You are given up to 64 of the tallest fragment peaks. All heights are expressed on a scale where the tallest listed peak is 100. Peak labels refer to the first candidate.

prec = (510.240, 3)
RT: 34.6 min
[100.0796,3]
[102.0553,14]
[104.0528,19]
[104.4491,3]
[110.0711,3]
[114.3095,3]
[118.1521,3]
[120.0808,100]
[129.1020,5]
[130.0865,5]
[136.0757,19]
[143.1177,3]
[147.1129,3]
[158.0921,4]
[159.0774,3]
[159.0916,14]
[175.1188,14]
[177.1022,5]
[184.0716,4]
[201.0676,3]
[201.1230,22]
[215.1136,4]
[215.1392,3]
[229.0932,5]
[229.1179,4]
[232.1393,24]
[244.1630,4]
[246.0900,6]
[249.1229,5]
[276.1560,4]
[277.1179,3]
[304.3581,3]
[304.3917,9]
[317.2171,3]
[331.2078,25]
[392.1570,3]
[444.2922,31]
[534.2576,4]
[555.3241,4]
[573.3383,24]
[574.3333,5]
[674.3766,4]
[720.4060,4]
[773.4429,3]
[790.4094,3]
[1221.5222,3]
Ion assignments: imm(E) = 102.0553, imm(F) = 120.0808, imm(Y) = 136.0757, y1-NH3 = 158.0921, internal GT = 159.0774, y1 = 175.1188, y2-NH3 = 215.1136, b2 = 229.0932, y2 = 232.1393, internal FE-CO = 249.1229, internal FE = 277.1179, y3 = 331.2078, b3 = 392.1570, y4 = 444.2922, y5-H2O = 555.3241, y5 = 573.3383, y6 = 720.4060
Plausible peptides:
1. NNYDGTSGFELVGR: 99%
Mods: none; Formula: C65H97N19O24; Bond coverage: 8 of 13; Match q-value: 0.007; Observed mass: 1527.698 Da; Residues the ladder does not order: D4-G8

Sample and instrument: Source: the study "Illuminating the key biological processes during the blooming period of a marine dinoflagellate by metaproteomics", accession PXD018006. organism=Prorocentrum donghaiense. The digesting enzyme was trypsin. These are HCD spectra acquired on Q Exactive HF.